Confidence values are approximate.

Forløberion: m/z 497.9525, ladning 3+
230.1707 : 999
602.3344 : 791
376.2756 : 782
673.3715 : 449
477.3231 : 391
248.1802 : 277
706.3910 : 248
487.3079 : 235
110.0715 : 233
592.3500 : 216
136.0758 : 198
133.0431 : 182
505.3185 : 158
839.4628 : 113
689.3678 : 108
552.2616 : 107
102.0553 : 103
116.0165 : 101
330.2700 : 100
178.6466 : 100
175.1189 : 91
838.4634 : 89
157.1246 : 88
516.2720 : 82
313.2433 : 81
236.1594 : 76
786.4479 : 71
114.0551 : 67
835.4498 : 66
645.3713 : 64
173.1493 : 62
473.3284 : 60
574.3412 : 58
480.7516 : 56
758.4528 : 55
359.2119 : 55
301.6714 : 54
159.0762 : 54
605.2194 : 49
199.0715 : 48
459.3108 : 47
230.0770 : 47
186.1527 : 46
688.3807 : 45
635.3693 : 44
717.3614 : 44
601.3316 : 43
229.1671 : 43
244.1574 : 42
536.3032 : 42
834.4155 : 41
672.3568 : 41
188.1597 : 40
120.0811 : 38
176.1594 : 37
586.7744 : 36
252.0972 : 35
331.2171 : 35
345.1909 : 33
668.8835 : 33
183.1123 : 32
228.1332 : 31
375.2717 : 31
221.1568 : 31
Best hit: K[+229.1629]EDALNDTK[+229.1629]
Chance of being right: 0.85
Other possibilities: [+229.1629]-KEDALNDTK[+229.1629] - 0.10
Precursor error: +0.7 ppm
Cleavages seen: 7 of 8
Protein: Clusterin (CLU, P25473)
Protein positions: 81-89
Protein's organism: Canis lupus
Observed mass: 1490.836 Da
Stretches of unproven order: K1-E2
Peak assignments, taking the likeliest candidate: {"E immonium": 102.0553, "internal-LN": 228.1332, "internal-ND": 230.0770, "cleaved tag": 230.1707, "b2++": 244.1574, "b3++": 301.6714, "a1+": 330.2700, "y4-NH3++": 345.1909, "y1+": 376.2756, "a2+": 459.3108, "y2+": 477.3231, "b2+": 487.3079, "a3+": 574.3412, "y3+": 592.3500, "b3+": 602.3344, "b4+": 673.3715, "y4-H2O+": 688.3807, "y4-NH3+": 689.3678, "y4+": 706.3910, "b5+": 786.4479}

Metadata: Species of origin: Canis lupus familiaris. Recorded for this sample: material: cerebrospinal fluid; multiplexed groups: intervertebral disc herniation and healthy control, with pooled internal standard. Cleavage enzyme: trypsin. For these measurements the instrument was Q Exactive Plus.